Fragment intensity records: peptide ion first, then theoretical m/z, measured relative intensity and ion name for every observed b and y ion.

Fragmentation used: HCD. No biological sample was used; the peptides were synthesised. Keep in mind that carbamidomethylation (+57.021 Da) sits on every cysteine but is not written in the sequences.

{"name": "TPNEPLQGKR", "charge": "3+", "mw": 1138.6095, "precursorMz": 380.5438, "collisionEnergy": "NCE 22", "mass": [175.119,180.621,199.108,244.651,301.193,303.214,313.151,349.719,360.235,414.240,442.193,471.262,488.294,519.788,539.246,601.378,652.330,698.431,827.473,941.516], "height": [6,3,21,4,2,2,2,78,41,13,17,100,36,100,19,3,10,27,3,2], "annotation": ["y(1)","y(3)++","b(2)","y(4)++","y(5)++","y(2)","b(3)","y(6)++","y(3)","y(7)++","b(4)","y(8)++","y(4)","y(9)++","b(5)","y(5)","b(6)","y(6)","y(7)","y(8)"]}

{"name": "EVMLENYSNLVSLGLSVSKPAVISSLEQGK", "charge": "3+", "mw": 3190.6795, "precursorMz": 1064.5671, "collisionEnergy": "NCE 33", "mass": [147.113,204.134,229.118,332.193,360.159,461.235,473.243,574.320,602.285,661.352,716.328,748.384,765.430,850.483,861.468,950.541,960.536,1000.075,1032.538,1128.626,1157.155,1238.687,1295.708,1343.753,1529.853,1699.959], "height": [12,22,100,38,57,29,12,22,6,11,5,24,6,9,19,21,10,10,8,58,15,11,9,24,16,14], "annotation": ["y(1)","y(2)","b(2)","y(3)","b(3)","y(4)","b(4)","y(5)","b(5)","y(6)","b(6)","y(7)","y(15)++","y(17)++","y(8)","y(19)++","y(9)","y(20)++","b(19)++","y(11)","y(23)++","y(24)++","y(25)++","y(13)","y(15)","y(17)"]}

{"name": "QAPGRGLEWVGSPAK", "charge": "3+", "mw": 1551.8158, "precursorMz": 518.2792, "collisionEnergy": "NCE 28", "mass": [147.113,200.103,218.150,279.666,315.203,372.706,402.235,459.256,558.325,567.300,619.817,628.841,677.367,703.862,712.886,744.404,809.426,873.446,995.506], "height": [6,9,1,3,11,2,3,32,14,2,1,4,100,2,6,10,2,2,1], "annotation": ["y(1)","b(2)","y(2)","y(6)++","y(3)","y(7)++","y(4)","y(5)","y(6)","b(6)","b(12)++","y(12)++","y(13)++","b(14)++","y(14)++","y(7)","b(8)","y(8)","b(9)"]}

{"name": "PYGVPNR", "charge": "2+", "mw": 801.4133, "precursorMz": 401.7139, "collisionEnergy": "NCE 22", "mass": [175.119,261.123,289.162,318.145,353.188,386.215,417.213,485.283,514.266,542.305,628.309,705.368], "height": [2,24,1,11,2,38,12,4,1,100,1,54], "annotation": ["y(1)","b(2)","y(2)","b(3)","y(6)++","y(3)","b(4)","y(4)","b(5)","y(5)","b(6)","y(6)"]}

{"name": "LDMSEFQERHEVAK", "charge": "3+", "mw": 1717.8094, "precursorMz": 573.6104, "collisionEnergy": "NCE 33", "mass": [147.113,159.113,218.150,229.118,317.218,446.261,498.765,572.299,636.820,637.285,680.336,745.856,803.370], "height": [40,13,29,54,16,6,6,24,15,19,66,100,94], "annotation": ["y(1)","y(3)++","y(2)","b(2)","y(3)","y(4)","y(8)++","y(9)++","y(10)++","b(10)++","y(11)++","y(12)++","y(13)++"]}

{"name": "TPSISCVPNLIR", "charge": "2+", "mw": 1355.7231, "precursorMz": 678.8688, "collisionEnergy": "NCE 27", "mass": [175.119,199.108,286.140,288.203,399.224,486.256,579.819,612.383,628.345,646.286,711.451,745.355,871.482,958.514,1071.598,1158.630], "height": [18,22,22,6,16,9,7,78,42,4,17,15,33,100,20,38], "annotation": ["y(1)","b(2)","b(3)","y(2)","b(4)","b(5)","y(10)++","y(5)","y(11)++","b(6)","y(6)","b(7)","y(7)","y(8)","y(9)","y(10)"]}

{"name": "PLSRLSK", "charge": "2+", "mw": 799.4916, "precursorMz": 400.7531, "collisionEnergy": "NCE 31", "mass": [147.113,211.144,227.642,234.145,327.700,352.227,454.277,503.330,567.361,590.362,654.393,703.446], "height": [52,18,3,5,3,1,5,3,4,100,8,91], "annotation": ["y(1)","b(2)","b(4)++","y(2)","b(6)++","y(6)++","b(4)","y(4)","b(5)","y(5)","b(6)","y(6)"]}